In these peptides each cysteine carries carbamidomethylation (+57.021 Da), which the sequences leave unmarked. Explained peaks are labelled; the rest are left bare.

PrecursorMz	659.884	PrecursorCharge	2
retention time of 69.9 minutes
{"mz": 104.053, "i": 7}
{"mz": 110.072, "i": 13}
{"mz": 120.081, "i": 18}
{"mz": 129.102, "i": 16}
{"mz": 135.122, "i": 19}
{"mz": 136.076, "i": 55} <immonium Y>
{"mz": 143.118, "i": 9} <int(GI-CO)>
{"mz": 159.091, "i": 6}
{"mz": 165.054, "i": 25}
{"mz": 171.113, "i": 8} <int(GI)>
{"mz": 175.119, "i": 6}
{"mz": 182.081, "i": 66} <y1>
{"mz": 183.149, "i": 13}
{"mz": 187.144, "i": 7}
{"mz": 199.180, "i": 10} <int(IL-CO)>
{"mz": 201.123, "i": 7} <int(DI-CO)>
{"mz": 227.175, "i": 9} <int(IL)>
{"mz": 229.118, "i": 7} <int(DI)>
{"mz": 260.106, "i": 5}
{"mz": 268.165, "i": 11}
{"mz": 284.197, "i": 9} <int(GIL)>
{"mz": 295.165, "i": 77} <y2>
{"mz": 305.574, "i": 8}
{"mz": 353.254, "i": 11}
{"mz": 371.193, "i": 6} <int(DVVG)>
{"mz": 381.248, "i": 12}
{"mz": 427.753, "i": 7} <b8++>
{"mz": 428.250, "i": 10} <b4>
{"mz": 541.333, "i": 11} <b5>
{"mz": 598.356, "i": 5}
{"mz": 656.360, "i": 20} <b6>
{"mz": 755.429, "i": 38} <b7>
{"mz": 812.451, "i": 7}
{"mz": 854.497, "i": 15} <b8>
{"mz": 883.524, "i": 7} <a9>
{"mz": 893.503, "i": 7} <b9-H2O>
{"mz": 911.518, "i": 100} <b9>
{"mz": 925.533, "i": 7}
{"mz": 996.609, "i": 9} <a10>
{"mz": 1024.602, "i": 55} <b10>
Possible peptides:
- KADILDVVGILY (99%)
Molecular formula: C62H103N13O18
Calculated mass: 1317.7544 Da
Intensity explained: 73%
From protein: Laminin subunit alpha-2 (Lama2, Q60675)
Residues: 2871-2882
Termini: one end was not made by the enzyme
Order not fixed by the main ion series: K1-I4

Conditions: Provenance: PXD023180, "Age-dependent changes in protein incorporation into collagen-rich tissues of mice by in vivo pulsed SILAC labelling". Sample from Mus musculus. Sample conditions: treatment: pulsed SILAC heavy lysine diet. The protease here was trypsin. Fragmented using HCD.